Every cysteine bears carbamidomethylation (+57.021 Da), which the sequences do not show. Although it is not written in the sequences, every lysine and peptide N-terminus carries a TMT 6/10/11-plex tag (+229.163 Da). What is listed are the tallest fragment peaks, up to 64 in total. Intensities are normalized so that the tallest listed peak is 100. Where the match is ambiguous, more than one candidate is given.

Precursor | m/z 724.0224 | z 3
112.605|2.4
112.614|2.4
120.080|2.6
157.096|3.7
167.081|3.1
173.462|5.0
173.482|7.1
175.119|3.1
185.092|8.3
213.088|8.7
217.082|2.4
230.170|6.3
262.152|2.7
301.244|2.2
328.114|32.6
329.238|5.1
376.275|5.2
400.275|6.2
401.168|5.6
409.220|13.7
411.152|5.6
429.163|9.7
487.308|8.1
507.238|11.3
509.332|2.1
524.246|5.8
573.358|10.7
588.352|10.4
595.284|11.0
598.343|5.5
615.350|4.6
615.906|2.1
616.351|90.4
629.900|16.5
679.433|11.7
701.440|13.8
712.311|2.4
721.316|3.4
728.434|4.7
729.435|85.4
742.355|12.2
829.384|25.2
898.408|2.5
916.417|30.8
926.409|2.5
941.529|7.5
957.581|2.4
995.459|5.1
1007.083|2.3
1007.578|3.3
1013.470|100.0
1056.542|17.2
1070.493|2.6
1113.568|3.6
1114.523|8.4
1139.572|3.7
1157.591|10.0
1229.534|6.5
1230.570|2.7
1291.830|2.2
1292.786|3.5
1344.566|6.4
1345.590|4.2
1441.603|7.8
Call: VASEIPDDTPSSFADFSR [confident]
Mods: only the fixed ones; Formula: C92[13C]4H145N22[15N]O34; Calculated mass: 2169.0429 Da; Matched intensity: 83%; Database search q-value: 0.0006; Protein: 38 kDa ribosome-associated protein (Rap38, Q6Y682); Stretches of unproven order: none
Annotated peaks: 1013.47 (y9) | 616.35 (b4) | 729.44 (b5) | 328.11 (internal-PDD) | 916.42 (y8) | 829.38 (y7) | 1056.54 (b8) | 701.44 (a5) | 409.22 (y3) | 742.36 (y6) | 507.24 (y9^2) | 595.28 (y5) | 588.35 (a4) | 1157.59 (b9) | 429.16 (internal-PDDT) | 213.09 (internal-PD) | 1114.52 (y10) | 185.09 (internal-PS) | 487.31 (b3) | 1229.53 (y11) | 1344.57 (y12) | 230.17 (tag ion) | 400.28 (b2) | 524.25 (y4) | 401.17 (internal-DTPS) | 598.34 (b4-H2O) | 995.46 (y9-H2O) | 329.24 (b1) | 157.10 (internal-PS-CO) | 1139.57 (b9-H2O) | 721.32 (y13^2) | 167.08 (internal-PS-H2O) | 175.12 (y1) | 262.15 (y2) | 120.08 (imm. F) | 898.41 (y8-H2O) | 217.08 (internal-SE) | 712.31 (y13-H2O^2) | 301.24 (a1)

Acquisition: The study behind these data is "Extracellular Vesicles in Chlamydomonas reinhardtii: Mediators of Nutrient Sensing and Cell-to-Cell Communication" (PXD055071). Species: Chlamydomonas reinhardtii. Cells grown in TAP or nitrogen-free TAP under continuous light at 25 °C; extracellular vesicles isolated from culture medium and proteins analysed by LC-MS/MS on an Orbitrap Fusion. Sample details: material: extracellular vesicles from culture medium. The digestion used trypsin. MS2 spectra: HCD, acquired on Orbitrap Fusion.